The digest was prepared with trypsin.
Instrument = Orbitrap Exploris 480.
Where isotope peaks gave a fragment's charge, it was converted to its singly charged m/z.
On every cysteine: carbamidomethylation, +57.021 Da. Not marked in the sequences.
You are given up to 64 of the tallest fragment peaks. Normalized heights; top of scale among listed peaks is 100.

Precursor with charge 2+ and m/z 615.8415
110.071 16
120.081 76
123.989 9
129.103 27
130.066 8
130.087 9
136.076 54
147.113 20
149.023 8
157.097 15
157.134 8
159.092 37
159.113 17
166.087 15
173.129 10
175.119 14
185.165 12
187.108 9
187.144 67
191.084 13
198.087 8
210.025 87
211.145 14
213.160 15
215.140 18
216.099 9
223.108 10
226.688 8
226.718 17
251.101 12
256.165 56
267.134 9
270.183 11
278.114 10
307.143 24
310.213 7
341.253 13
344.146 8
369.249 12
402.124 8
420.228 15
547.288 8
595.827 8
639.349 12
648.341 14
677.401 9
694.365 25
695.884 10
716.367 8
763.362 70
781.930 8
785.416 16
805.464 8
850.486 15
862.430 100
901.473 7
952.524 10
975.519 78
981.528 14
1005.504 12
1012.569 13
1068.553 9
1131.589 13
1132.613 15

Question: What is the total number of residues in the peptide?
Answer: Residues: 11.

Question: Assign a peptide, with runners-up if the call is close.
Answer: VGVLVDEVICK 99%

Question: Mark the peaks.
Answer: a2 129.103 | y1-NH3 130.087 | y1 147.113 | b2 157.097 | b3 256.165 | internal GVL 270.183 | y2 307.143 | a4 341.253 | internal VDE 344.146 | b4 369.249 | y3 420.228 | y5 648.341 | b7-H2O 694.365 | y6 763.362 | y7 862.430 | y8 975.519 | y10 1131.589

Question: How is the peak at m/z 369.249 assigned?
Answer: The signal at m/z 369.249 is annotated b4: the first 4 residues (VGVL), charge 1+.

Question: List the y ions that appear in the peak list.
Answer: y1, y2, y3, y5, y6, y7, y8 and y10.

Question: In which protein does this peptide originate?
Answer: SLIT and NTRK-like protein 5 (SLITRK5, O94991), residues 583 to 593.